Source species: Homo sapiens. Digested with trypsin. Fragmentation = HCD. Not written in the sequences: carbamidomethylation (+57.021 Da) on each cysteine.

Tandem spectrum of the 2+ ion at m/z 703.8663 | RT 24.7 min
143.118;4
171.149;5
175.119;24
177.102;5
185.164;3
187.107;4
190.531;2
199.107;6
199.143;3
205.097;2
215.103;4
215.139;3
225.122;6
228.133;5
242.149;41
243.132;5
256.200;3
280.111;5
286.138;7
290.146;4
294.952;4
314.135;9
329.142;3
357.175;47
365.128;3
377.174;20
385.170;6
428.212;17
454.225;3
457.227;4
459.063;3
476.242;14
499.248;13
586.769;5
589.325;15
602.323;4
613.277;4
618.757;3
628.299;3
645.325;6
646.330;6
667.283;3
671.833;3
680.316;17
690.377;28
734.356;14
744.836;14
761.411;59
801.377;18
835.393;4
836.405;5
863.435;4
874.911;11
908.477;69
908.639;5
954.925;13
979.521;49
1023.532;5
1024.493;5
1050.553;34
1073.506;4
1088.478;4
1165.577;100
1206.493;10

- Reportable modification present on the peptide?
  Yes. To be listed: acetylation on the N-terminus.

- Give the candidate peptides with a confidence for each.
  (+42.01)-AKDAAFATLVSDR
P(correct): 0.98

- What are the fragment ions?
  {"y1": 175.119, "int(VS)": 187.107, "int(TL)": 215.139, "b2-NH3": 225.122, "b2": 242.149, "y2": 290.146, "b3": 357.175, "y3": 377.174, "b4": 428.212, "y4": 476.242, "b5": 499.248, "y5": 589.325, "b6-H2O": 628.299, "y6": 690.377, "y7": 761.411, "b8-NH3": 801.377, "y8": 908.477, "y9": 979.521, "y10": 1050.553, "y11": 1165.577}

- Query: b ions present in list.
  b2, b3, b4 and b5.

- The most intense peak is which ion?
  m/z 1165.577 is due to y11, that is, the last 11 residues (DAAFATLVSDR), charge 1+.

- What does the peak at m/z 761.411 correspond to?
  Peak at m/z 761.411, assigned y7: the last 7 residues (ATLVSDR), charge 1+.

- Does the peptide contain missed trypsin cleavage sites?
  Yes: after K2 (1 in all).